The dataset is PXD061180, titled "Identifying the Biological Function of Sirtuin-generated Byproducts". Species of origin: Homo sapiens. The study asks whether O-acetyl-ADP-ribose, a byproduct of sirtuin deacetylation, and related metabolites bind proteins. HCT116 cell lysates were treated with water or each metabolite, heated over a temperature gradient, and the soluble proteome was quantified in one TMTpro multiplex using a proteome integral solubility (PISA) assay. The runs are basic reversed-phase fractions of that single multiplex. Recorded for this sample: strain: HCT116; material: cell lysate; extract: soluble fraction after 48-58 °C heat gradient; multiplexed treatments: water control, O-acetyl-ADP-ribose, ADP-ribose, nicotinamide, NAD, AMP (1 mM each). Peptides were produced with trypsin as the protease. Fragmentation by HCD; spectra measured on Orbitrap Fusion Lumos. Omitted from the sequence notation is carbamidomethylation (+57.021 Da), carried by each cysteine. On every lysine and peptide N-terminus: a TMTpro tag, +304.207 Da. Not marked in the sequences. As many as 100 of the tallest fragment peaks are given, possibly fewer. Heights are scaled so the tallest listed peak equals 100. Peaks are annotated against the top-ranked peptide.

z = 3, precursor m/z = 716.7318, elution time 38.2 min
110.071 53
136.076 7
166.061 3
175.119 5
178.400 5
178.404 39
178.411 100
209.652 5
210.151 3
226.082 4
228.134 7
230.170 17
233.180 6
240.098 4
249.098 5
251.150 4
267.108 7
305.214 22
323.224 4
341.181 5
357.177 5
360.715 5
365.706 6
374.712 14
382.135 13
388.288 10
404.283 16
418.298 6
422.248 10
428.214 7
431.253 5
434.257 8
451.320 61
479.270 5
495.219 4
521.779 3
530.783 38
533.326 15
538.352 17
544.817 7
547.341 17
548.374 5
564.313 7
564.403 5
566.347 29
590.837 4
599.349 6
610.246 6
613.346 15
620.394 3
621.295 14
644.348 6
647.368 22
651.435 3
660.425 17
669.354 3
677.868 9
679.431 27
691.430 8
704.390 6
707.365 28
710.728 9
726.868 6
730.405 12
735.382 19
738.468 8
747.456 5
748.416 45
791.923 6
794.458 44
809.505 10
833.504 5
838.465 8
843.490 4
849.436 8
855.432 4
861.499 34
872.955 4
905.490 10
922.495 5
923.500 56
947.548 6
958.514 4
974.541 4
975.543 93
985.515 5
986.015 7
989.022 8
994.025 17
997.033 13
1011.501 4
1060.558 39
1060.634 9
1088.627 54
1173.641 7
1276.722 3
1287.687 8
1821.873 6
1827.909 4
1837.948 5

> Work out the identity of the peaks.
y1 +K	451.320
y2 +D	566.347
y3 +L	679.431
y4 +D	794.458
y5 +E	923.500
y6 +H	1060.558
y6^2	530.783
y7 +I	1173.641
y8 +N	1287.687
y8^2	644.348
y12^2	872.955
b1 +V	404.283
b2 +E	533.326
b3 +N	647.368
b4 +T	748.416
b5 +L	861.499
b6 +N	975.543
b7 +I	1088.627
b8^2 +H	613.346
b9^2 +E	677.868
b10^2 +D	735.382
b11^2 +L	791.923
b12^2 +D	849.436
y5-18	905.490
y6-18^2	521.779
b4-18	730.405
b5-18	843.490
b6-17	958.514
b9-17^2	669.354
b10-17^2	726.868
a5	833.504
a6	947.548
a7	1060.634
prec-18^3	710.728
int LN	228.134
int HE-18	249.098
int IH	251.150
int HE	267.108
int HED	382.135
int IHED	495.219
imm H	110.071
intact tag	305.214

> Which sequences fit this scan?
VENTLNIHEDLDK (0.99)

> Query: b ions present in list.
b1, b2, b3, b4, b5, b6, b7, b8, b9, b10, b11 and b12.